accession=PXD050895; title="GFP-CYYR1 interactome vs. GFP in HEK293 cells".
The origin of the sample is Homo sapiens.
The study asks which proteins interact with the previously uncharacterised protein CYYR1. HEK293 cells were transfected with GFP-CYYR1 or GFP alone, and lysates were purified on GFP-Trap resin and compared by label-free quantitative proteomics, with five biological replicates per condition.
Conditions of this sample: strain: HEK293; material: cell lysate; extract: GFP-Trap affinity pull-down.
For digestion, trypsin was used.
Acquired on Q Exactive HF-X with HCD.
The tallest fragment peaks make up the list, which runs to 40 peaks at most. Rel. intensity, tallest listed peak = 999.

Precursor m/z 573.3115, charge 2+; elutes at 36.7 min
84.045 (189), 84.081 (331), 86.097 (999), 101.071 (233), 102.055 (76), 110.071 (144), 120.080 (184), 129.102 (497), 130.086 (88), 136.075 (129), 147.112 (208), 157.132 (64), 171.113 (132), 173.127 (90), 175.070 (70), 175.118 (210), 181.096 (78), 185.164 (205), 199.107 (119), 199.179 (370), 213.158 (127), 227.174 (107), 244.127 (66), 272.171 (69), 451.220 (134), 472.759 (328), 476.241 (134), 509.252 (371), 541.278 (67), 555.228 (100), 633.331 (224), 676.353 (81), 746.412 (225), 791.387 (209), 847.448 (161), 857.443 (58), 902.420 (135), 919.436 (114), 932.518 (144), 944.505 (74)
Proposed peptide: LLQDSLGGNTK
P(correct): 99%
Modifications: none
Elemental formula: C48H84N14O18
Monoisotopic mass: 1144.6088 Da
Source protein: Kinesin-like protein KIF17 (KIF17, Q9P2E2)
Location: 295-305
Organism: Homo sapiens
Precursor neutral mass: 1144.608 Da
Explained peaks:
147.112	y1
476.241	y5
676.353	y7
791.387	y8
919.436	y9
227.174	b2
129.102	y1-H2O
130.086	y1-NH3
902.420	y9-NH3
451.220	y9-H2O²⁺
199.179	a2
84.045	immonium Q-NH3
84.081	immonium K-NH3
86.097	immonium L/I
101.071	immonium Q